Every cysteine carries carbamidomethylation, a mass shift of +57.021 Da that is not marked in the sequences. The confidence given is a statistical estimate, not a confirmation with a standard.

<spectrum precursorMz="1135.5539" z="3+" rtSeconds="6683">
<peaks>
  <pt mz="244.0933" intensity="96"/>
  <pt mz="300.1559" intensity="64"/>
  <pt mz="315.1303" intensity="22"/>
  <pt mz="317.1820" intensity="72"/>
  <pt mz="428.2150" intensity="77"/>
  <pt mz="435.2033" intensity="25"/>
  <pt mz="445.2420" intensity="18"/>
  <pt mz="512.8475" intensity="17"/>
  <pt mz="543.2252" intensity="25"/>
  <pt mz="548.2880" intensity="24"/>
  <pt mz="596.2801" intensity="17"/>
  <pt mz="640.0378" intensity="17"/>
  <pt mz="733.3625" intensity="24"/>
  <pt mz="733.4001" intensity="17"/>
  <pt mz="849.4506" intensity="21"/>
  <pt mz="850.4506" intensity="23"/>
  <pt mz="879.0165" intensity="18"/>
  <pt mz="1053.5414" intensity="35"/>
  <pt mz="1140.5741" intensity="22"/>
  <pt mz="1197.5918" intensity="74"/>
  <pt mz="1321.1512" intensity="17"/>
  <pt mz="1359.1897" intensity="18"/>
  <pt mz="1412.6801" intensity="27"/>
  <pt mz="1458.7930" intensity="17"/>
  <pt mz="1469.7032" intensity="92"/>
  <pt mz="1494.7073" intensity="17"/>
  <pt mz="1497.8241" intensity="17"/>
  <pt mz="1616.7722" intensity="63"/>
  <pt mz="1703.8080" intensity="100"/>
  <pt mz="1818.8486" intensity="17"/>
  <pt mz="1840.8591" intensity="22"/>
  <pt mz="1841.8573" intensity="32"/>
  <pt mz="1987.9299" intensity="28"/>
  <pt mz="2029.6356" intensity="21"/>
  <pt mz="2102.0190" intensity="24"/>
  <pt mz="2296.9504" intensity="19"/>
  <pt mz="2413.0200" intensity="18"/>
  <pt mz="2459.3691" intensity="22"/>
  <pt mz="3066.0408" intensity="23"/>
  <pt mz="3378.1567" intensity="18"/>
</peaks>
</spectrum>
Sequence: LADQCTGLQGFLIFHSFGGGTGSGFTSLLMER (90%)
Modified residues: only the fixed ones
Molecular formula: C151H230N40O46S2
Monoisotopic mass: 3403.6329 Da
Precursor mass error: +2.0 ppm
Bonds covered: 14 of 31
Measured neutral mass: 3403.640 Da
Fragment assignments: internal DQ 244.0933, b3 300.1559, internal ADQ 315.1303, b4 428.2150, y3 435.2033, y4 548.2880, y7 849.4506, y9 1053.5414, y10 1140.5741, y11 1197.5918, y25-H2O²⁺ 1321.1512, y14 1412.6801, y15 1469.7032, y16 1616.7722, y17 1703.8080, y18 1840.8591, y18 iso1 1841.8573, y19 1987.9299

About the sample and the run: enzyme=trypsin. Which instrument? Q Exactive.